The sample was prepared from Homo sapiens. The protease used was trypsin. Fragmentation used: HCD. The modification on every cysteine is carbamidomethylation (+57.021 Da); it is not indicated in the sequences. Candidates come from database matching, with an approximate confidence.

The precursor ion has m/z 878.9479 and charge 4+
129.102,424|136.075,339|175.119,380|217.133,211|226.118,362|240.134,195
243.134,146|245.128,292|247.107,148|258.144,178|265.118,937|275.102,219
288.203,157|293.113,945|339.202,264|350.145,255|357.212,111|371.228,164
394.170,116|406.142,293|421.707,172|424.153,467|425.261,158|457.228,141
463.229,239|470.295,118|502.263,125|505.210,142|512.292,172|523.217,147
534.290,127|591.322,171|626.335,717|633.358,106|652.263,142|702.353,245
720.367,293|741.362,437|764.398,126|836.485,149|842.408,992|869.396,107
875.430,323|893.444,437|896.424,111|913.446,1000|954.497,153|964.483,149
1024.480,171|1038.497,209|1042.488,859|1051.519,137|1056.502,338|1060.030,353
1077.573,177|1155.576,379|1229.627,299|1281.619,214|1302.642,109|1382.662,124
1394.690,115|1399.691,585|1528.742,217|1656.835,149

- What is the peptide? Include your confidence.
  EYMVEKIYPQIPDHLKEPFLEATDNSHLR
Match probability: 0.99

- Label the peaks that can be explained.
  175.119: y1 +R, 288.203: y2 +L, 425.261: y3 +H, 512.292: y4 +S, 626.335: y5 +N, 741.362: y6 +D, 842.408: y7 +T, 421.707: y7++, 913.446: y8 +A, 457.228: y8++, 1042.488: y9 +E, 1155.576: y10 +L, 1302.642: y11 +F, 1399.691: y12 +P, 1528.742: y13 +E, 1656.835: y14 +K, 1060.030: y18++, 954.497: y24+++, 293.113: b2 +EY, 424.153: b3 +M, 523.217: b4 +V, 652.263: b5 +E, 893.444: b7 +KI, 1056.502: b8 +Y, 1281.619: b10 +PQ, 1394.690: b11 +I, 896.424: y8-NH3, 1024.480: y9-H2O, 1382.662: y12-NH3, 1051.519: y18-NH3++, 275.102: b2-H2O, 406.142: b3-H2O, 505.210: b4-H2O, 875.430: b7-H2O, 1038.497: b8-H2O, 265.118: a2, 217.133: PF-CO internal, 226.118: PQ internal, 240.134: EK-H2O internal, 243.134: LE internal, 245.128: PF internal, 258.144: EK internal, 339.202: PQI internal, 350.145: PDH internal, 357.212: VEK internal, 371.228: EKI internal, 463.229: IPDH internal, 470.295: VEKI internal, 502.263: IYPQ internal, 534.290: EKIY internal, 591.322: PDHLK internal, 720.367: PDHLKE internal, 136.075: immonium Y

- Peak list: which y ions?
  y1, y2, y3, y4, y5, y6, y7, y8, y9, y10, y11, y12, y13, y14, y18 and y24.

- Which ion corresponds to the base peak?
  The ion y8 gives the peak at m/z 913.446; it corresponds to the last 8 residues (ATDNSHLR), charge 1+.

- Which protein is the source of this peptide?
  Squalene monooxygenase (SQLE, Q14534), residues 358 to 386.